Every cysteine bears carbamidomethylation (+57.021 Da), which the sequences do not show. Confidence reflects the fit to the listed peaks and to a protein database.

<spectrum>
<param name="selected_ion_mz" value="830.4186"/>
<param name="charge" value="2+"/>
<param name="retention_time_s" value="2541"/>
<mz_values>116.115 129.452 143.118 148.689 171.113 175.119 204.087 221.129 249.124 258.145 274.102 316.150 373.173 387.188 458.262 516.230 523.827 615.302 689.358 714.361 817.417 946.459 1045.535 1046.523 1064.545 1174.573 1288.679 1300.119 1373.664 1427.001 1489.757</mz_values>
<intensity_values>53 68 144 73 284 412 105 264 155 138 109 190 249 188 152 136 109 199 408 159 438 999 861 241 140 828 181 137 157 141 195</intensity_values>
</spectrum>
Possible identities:
  VASDLEVEQNTEAVR (very high)
PTMs: none
Chemical formula: C68H114N20O28
Explained intensity: 71%
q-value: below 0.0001
From protein: Anillin (Anln, Q8K298)
Position in protein: 529-543
Precursor neutral mass: 1658.823 Da
Residues whose order the peaks leave open: V1-A2, N10-V14
Marked peaks: 143.12 is a2, 171.11 is b2, 175.12 is y1, 258.15 is b3, 274.10 is int ASD, 316.15 is int SDL, 373.17 is b4, 387.19 is int ASDL, 615.30 is b6, 689.36 is y6, 714.36 is b7, 817.42 is y7, 946.46 is y8, 1045.54 is y9, 1174.57 is y10

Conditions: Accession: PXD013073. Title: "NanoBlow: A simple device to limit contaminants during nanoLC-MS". Sample origin: Mus musculus. The sample: material: brain tryptic digest; dose: 100 ng peptide injected. Enzymatic digestion was performed using trypsin. Fragmentation was carried out by HCD, with Q Exactive as the instrument.